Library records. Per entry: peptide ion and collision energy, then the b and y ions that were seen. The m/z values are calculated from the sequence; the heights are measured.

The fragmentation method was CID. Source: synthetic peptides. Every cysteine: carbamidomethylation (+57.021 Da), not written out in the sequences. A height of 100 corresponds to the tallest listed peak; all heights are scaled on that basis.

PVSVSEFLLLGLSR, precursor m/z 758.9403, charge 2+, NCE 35
262.1510	3	y2
284.1605	8	b3
375.2350	3	y3
383.2289	8	b4
386.2580	3	y7(2+)
432.2565	25	y4
459.7922	2	y8(2+)
470.2609	7	b5
524.3135	2	y9(2+)
545.3406	19	y5
567.8295	4	y10(2+)
599.3035	7	b6
617.3637	5	y11(2+)
658.4246	23	y6
660.8797	4	y12(2+)
710.4139	13	y13(2+)
746.3719	11	b7
771.5087	15	y7
859.4560	8	b8
918.5771	26	y8
972.5400	9	b9
1047.6198	25	y9
1085.6241	13	b10
1134.6517	100	y10
1142.6456	4	b11
1233.7201	9	y11
1255.7296	5	b12
1320.7522	31	y12
1342.7617	3	b13
1419.8206	1	y13

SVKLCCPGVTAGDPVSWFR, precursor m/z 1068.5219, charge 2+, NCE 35
428.2867	4	b4
508.2667	2	y3
588.3174	4	b5
595.2987	6	y4
748.3480	11	b6
771.3762	2	b15(2+)
774.8668	2	y14(2+)
791.4199	100	y6
845.4008	1	b7
902.4222	2	b8
906.4468	3	y7
907.9318	1	b17(2+)
911.4242	2	y16(2+)
963.4683	9	y8
975.4717	31	y17(2+)
1001.4907	12	b9
1034.5054	12	y9
1102.5383	3	b10
1135.5531	26	y10
1173.5754	5	b11
1230.5969	2	b12
1234.6215	4	y11
1291.6429	6	y12
1345.6239	70	b13
1388.6957	47	y13
1541.7451	5	b15
1548.7263	17	y14
1628.7771	2	b16
1708.7571	15	y15
1814.8564	2	b17
1821.8411	9	y16
1961.9248	3	b18

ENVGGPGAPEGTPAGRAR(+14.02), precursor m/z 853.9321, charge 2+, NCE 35
260.1717	1	y2
400.1827	7	b4
416.2728	1	y3
457.2041	2	b5
464.7516	2	y9(2+)
473.2943	2	y4
513.2780	8	y10(2+)
548.7965	5	y11(2+)
554.2569	1	b6
577.3073	2	y12(2+)
611.2784	3	b7
625.8336	17	y13(2+)
641.3842	10	y6
654.3444	17	y14(2+)
682.3155	20	b8
682.8551	8	y15(2+)
724.3499	4	b16(2+)
732.3893	18	y16(2+)
742.4318	3	y7
779.3682	4	b9
789.4108	100	y17(2+)
799.4533	51	y8
908.4108	9	b10
965.4323	3	b11
1025.5487	16	y10
1066.4800	8	b12
1096.5858	2	y11
1234.5698	4	b14
1291.5913	3	b15
1364.7029	1	y15
1447.6924	3	b16
1518.7295	11	b17

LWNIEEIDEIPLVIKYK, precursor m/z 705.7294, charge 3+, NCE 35
300.1707	8	b2
414.2136	3	b3
430.7838	4	y7(2+)
438.2711	2	y3
487.3259	1	y8(2+)
527.2977	2	b4
551.3552	2	y4
609.3607	1	y10(2+)
656.3402	1	b5
665.9026	2	y11(2+)
730.4240	4	y12(2+)
794.9453	24	y13(2+)
851.4873	16	y14(2+)
860.5604	6	y7
908.5088	100	y15(2+)
1001.5484	9	y16(2+)
1142.5364	2	b9

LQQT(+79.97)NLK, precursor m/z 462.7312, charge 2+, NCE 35
147.1128	6	y1
242.1499	78	b2
260.1969	6	y2
342.1598	3	y5(2+)
370.2085	12	b3
374.2398	18	y3
406.1891	39	y6(2+)
551.2225	1	b4
555.2538	15	y4
665.2654	38	b5
683.3124	100	y5
778.3495	9	b6
811.3710	2	y6

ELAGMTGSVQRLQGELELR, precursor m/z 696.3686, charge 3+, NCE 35
243.1339	3	b2
288.2030	5	y2
314.1711	2	b3
371.1925	1	b4
417.2456	2	y3
422.7298	2	y7(2+)
479.2718	2	y8(2+)
502.2330	5	b5
530.3297	5	y4
557.3224	22	y9(2+)
565.7848	9	b11(2+)
603.2807	4	b6
621.3517	23	y10(2+)
622.3268	8	b12(2+)
659.3723	9	y5
660.3021	9	b7
670.8859	10	y11(2+)
714.8668	9	b14(2+)
716.3937	20	y6
742.9126	67	y13(2+)
779.3881	3	b15(2+)
793.4365	100	y14(2+)
835.9302	1	b16(2+)
844.4523	16	y7
846.4026	3	b9
858.9567	15	y15(2+)
887.4674	33	y16(2+)
900.4515	5	b17(2+)
922.9860	58	y17(2+)
956.9935	4	b18(2+)
957.5364	6	y8
979.5280	2	y18(2+)
1130.5623	2	b11